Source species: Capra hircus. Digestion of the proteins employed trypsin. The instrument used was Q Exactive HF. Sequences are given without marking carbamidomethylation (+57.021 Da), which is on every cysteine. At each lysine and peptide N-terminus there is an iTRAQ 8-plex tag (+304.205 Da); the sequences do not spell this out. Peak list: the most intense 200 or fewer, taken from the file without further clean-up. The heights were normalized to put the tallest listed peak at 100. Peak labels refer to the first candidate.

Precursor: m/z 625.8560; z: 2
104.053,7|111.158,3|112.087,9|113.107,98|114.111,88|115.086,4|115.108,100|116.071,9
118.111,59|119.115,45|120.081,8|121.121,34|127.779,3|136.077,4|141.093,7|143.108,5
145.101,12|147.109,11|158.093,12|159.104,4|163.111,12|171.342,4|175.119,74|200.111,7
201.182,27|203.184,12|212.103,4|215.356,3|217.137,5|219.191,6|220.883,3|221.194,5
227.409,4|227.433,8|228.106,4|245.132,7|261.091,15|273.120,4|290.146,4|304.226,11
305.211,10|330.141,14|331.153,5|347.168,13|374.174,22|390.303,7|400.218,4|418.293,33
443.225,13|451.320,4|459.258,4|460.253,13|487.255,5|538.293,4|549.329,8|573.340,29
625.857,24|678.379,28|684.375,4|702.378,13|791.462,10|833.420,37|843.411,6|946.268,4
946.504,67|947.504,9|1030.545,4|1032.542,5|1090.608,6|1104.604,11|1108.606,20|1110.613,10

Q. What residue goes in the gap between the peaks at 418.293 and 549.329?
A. They sit 131.036 apart, and that matches methionine (M) (residue mass 131.040).

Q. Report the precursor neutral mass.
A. A neutral mass of 1249.697 Da follows from (m/z − 1.00728) × 2.

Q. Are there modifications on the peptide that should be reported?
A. No modification to report.

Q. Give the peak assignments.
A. 175.12 (y1+) | 290.15 (y2+) | 347.17 (y3+) | 460.25 (y4+) | 573.34 (y5+) | 702.38 (y6+) | 833.42 (y7+) | 418.29 (b1+) | 549.33 (b2+) | 678.38 (b3+) | 791.46 (b4+) | 158.09 (y1-NH3+) | 273.12 (y2-NH3+) | 330.14 (y3-NH3+) | 443.23 (y4-NH3+) | 684.38 (y6-H2O+) | 390.30 (a1+) | 625.86 (p++) | 261.09 (int(ME)) | 374.17 (int(MEL)) | 487.26 (int(MELL)) | 104.05 (imm(M)) | 112.09 (imm(R-NH3)) | 305.21 (whole tag) | 113.11 (tag reporter) | 114.11 (tag reporter) | 115.11 (tag reporter) | 118.11 (tag reporter) | 119.12 (tag reporter) | 121.12 (tag reporter)

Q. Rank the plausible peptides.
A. IMELLGDR (99%)

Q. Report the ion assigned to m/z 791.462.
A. m/z 791.462 corresponds to b4+, i.e. the first 4 residues (IMEL), charge 1+.

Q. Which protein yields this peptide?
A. Amine oxidase (MAOB, A0A452FZL6), residues 81 to 88.